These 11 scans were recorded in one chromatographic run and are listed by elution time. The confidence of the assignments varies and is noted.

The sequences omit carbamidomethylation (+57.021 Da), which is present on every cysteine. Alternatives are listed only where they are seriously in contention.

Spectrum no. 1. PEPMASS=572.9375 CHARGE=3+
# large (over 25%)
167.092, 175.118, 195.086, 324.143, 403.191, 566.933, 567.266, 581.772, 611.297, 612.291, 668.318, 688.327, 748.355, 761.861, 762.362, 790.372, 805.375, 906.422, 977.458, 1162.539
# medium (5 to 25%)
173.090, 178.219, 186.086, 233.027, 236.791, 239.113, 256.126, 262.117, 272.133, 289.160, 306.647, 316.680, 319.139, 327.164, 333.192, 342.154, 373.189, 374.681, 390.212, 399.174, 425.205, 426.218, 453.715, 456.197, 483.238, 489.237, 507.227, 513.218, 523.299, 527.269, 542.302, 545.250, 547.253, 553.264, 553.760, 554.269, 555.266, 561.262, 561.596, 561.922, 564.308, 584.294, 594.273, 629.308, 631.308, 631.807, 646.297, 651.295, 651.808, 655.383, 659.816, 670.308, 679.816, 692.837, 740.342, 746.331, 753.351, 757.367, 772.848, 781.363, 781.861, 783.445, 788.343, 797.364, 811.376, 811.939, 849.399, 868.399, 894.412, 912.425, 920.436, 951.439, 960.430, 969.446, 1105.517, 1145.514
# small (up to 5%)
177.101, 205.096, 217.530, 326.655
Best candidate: unassigned

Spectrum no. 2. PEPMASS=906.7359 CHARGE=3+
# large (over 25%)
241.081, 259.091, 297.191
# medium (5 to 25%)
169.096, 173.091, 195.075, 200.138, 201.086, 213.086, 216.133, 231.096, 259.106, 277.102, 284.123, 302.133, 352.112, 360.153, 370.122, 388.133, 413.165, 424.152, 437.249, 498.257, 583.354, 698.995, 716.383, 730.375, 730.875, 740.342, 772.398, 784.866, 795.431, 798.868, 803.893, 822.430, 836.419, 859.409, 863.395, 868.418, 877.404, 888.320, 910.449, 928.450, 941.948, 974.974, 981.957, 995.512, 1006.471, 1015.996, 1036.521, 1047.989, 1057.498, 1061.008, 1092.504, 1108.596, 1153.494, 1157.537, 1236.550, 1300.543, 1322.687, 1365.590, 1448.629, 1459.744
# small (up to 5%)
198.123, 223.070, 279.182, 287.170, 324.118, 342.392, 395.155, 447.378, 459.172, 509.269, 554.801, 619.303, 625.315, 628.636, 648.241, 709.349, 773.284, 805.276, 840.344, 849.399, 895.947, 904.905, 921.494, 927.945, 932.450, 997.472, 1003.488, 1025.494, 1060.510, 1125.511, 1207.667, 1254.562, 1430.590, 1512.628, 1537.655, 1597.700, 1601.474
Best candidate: no confident match

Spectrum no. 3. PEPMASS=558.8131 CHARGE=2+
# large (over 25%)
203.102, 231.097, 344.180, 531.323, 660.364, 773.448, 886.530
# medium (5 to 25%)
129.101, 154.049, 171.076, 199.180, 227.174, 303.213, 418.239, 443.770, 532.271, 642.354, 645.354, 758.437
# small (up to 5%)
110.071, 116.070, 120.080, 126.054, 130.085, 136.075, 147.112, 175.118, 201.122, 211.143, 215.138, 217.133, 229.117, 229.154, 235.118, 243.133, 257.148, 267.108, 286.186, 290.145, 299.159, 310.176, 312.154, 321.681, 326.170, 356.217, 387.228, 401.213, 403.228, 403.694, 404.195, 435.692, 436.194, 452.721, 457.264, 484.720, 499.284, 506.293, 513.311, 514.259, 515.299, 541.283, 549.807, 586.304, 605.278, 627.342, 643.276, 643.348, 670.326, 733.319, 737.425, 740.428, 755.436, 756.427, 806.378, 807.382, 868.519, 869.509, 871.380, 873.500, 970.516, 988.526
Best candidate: ILETEVERK
How sure: 30%
Other possibilities: ILETVEERK (10%); anything else (60%)
Peak annotations (best match): 129.101 = y1-H2O+ | 130.085 = y1-NH3+ | 147.112 = y1+ | 199.180 = a2+ | 227.174 = b2+ | 286.186 = y2-NH3+ | 303.213 = y2+ | 321.681 = y5-H2O++ | 326.170 = internal LET-H2O | 344.180 = internal LET | 356.217 = b3+ | 457.264 = b4+ | 513.311 = y4-H2O+ | 514.259 = internal EVER | 531.323 = y4+ | 549.807 = precursor-H2O++ | 586.304 = b5+ | 642.354 = y5-H2O+ | 660.364 = y5+ | 970.516 = b8+

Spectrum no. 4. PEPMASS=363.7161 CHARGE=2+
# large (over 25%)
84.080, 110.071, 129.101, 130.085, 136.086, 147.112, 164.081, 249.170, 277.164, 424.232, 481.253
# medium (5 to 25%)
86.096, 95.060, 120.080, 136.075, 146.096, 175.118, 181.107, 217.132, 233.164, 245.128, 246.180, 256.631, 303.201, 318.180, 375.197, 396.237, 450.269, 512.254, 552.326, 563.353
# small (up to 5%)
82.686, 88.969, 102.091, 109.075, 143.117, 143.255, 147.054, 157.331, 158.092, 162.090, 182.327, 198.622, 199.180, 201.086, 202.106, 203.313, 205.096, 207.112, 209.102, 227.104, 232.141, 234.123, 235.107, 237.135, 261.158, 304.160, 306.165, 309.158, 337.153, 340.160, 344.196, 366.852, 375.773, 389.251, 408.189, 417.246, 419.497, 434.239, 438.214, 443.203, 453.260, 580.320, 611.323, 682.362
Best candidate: unidentified

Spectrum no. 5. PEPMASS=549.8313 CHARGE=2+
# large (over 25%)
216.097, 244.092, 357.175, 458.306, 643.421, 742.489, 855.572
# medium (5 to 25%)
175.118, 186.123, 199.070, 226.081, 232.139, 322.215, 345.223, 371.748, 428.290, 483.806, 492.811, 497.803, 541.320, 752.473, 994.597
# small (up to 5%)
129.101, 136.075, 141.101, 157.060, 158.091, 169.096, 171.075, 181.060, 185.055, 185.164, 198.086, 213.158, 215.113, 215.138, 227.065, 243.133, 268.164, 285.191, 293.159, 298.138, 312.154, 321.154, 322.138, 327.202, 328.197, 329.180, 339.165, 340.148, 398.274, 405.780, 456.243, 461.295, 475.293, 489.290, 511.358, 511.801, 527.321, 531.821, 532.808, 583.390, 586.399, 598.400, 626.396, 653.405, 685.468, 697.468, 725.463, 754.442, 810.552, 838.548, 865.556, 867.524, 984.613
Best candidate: unknown

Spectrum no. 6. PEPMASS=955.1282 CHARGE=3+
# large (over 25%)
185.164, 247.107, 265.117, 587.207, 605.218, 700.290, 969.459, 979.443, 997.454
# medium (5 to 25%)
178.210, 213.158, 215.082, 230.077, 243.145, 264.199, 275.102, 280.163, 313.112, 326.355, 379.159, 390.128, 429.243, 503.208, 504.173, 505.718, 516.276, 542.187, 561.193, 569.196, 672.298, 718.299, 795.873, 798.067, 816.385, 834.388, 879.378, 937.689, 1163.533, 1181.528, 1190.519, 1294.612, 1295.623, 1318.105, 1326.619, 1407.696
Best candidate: no peptide assigned

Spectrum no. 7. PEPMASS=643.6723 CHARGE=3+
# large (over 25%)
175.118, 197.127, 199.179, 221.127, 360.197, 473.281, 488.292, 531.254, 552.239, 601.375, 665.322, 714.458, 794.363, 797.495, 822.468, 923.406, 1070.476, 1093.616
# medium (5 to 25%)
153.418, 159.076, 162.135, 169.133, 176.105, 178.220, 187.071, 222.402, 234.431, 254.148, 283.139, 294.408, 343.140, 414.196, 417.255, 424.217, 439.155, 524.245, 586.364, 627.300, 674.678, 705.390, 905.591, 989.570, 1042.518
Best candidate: none found

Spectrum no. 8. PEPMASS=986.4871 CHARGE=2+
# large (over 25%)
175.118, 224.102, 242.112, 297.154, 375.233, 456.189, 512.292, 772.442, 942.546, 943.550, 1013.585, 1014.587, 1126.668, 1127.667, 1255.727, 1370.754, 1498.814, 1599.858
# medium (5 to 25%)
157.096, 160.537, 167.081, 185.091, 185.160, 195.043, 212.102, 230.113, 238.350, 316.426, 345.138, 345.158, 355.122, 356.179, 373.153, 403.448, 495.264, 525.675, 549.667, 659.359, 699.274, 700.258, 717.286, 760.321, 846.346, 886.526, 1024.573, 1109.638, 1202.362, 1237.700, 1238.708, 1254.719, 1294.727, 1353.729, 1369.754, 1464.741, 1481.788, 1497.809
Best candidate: not identified

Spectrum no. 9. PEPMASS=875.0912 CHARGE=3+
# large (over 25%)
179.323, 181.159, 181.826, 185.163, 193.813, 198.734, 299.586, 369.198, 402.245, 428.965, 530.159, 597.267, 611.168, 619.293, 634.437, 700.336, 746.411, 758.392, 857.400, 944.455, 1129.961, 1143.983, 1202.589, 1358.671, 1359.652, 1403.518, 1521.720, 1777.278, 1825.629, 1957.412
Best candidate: LVQTVCNSSLYSDVIADFLEHGR
How sure: 60%
Other possibilities: anything else (40%)
Peak annotations: 185.163 = a2+ | 369.198 = y3+ | 758.392 = y6+ | 944.455 = y8+ | 1358.671 = y12+ | 1521.720 = y13+

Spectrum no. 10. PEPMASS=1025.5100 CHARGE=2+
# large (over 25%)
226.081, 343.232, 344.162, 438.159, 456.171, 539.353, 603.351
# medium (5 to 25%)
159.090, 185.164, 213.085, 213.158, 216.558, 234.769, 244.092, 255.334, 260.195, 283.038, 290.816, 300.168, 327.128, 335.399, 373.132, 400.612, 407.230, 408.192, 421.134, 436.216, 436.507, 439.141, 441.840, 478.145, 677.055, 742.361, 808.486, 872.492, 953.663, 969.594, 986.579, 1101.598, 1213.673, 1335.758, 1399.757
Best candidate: ENETIWLDLSM[+15.9949]VPVM[+15.9949]IK
How sure: 65%
Other possibilities: anything else (35%)
Peak annotations: 159.090 = W immonium | 226.081 = b2-H2O+ | 244.092 = b2+ | 260.195 = y2+ | 343.232 = y3-CH4SO+ | 344.162 = internal M[+15.9949]VP | 373.132 = b3+ | 407.230 = y3+ | 456.171 = b4-H2O+ | 539.353 = y5-CH4SO+ | 603.351 = y5+ | 872.492 = y8-CH4SO+ | 1213.673 = y11-CH4SO+ | 1399.757 = y12-CH4SO+

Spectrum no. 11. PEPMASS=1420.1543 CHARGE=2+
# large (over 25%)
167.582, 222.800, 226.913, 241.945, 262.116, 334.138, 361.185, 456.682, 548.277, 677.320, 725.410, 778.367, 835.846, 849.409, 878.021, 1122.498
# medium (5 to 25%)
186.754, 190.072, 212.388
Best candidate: FDAYFNVLADDAVYIGTDATENWTK
How sure: 90%
Peak annotations: 262.116 = internal FN | 334.138 = b3+ | 361.185 = internal FNV | 548.277 = y4+ | 677.320 = y5+ | 778.367 = y6+ | 849.409 = y7+ | 1122.498 = y10+

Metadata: Sampled organism(s): Flavobacterium johnsoniae UW101. Recorded for this sample: strain: UW101; material: soluble fraction; extract: SDS-PAGE gel bands, trypsin digest. Protein digestion was performed with trypsin. Instrument for these spectra: Orbitrap Fusion Lumos.